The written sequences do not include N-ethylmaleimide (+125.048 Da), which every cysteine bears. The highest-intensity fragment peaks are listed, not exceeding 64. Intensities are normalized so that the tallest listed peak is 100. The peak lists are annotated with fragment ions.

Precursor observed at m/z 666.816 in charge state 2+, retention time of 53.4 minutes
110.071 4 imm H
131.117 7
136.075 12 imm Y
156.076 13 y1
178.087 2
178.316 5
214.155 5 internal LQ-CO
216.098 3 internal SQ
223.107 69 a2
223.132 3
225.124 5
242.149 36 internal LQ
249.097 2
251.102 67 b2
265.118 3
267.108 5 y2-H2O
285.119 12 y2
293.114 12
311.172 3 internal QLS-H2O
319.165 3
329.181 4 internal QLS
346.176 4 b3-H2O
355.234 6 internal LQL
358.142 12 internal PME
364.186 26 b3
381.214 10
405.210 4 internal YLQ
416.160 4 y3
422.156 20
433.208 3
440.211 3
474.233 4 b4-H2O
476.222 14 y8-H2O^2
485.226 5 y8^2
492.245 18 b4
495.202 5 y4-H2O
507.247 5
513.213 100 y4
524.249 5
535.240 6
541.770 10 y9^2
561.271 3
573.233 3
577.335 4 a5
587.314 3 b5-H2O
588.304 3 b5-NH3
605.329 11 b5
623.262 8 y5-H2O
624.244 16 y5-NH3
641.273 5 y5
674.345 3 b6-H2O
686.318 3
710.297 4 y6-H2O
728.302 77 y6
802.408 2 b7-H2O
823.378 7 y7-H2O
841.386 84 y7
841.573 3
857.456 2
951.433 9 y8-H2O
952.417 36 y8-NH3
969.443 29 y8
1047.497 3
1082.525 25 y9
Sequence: SYLQLSQPMEH
P(correct): 0.99
Other possibilities: nothing close
Modifications: none
Molecular formula: C58H89N15O19S
Monoisotopic mass: 1331.6180 Da
Backbone bonds with an ion: 9 of 10
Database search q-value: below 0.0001
Measured neutral mass: 1331.617 Da
Cleavage: one end was not made by the enzyme
Order taken from the database: S1-Y2

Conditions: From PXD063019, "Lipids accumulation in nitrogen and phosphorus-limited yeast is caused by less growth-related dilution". Species in the dataset: Yarrowia lipolytica and Rhodotorula toruloides. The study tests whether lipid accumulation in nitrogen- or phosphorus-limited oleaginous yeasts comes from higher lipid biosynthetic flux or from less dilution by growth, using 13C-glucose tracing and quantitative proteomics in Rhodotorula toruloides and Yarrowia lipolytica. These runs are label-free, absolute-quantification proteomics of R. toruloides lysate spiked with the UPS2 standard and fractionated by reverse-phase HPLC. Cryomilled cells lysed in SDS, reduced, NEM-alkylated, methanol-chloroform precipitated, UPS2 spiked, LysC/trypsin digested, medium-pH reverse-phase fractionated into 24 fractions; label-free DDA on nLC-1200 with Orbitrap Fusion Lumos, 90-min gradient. The sample: strain: IFO0880; material: cells; method: label-free data-dependent acquisition, Orbitrap Fusion Lumos. Digestion protease: trypsin. Fragmentation: HCD.